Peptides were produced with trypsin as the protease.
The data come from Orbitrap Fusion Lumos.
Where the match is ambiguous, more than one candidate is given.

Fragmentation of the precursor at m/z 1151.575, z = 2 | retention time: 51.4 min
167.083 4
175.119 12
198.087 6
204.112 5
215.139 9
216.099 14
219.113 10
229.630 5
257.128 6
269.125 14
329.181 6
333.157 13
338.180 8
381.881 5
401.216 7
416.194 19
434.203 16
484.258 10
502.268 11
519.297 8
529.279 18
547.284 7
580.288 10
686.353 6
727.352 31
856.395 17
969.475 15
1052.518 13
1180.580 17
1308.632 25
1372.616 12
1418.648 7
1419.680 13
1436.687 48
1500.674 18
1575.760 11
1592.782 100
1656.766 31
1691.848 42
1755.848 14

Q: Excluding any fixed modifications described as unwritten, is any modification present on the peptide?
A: Yes. Modification list: oxidation on M12.

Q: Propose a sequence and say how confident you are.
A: FANTLVGVQQQM[+15.9949]LEFNQYR (high, 99%)

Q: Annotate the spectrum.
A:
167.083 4 none
175.119 12 y1
198.087 6 internal NT-H2O
204.112 5 none
215.139 9 internal TL
216.099 14 internal NT
219.113 10 b2
229.630 5 none
257.128 6 none
269.125 14 none
329.181 6 internal NTL
333.157 13 b3
338.180 8 y2
381.881 5 none
401.216 7 none
416.194 19 b4-H2O
434.203 16 b4
484.258 10 none
502.268 11 none
519.297 8 none
529.279 18 b5-H2O
547.284 7 b5
580.288 10 y4
686.353 6 b7-NH3
727.352 31 y5
856.395 17 y6
969.475 15 y7
1052.518 13 y8-CH4SO
1180.580 17 y9-CH4SO
1308.632 25 y10-CH4SO
1372.616 12 y10
1418.648 7 none
1419.680 13 none
1436.687 48 y11-CH4SO
1500.674 18 y11
1575.760 11 b14
1592.782 100 y13-CH4SO
1656.766 31 y13
1691.848 42 y14-CH4SO
1755.848 14 y14

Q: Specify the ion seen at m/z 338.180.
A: Ion: y2. m/z: 338.180. Corresponds to the last 2 residues (YR), charge 1+.

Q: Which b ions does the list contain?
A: b2, b3, b4, b5 and b14.

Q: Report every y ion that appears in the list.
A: y1, y2, y4, y5, y6, y7, y10, y11, y13 and y14.

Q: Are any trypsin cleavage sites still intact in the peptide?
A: None present.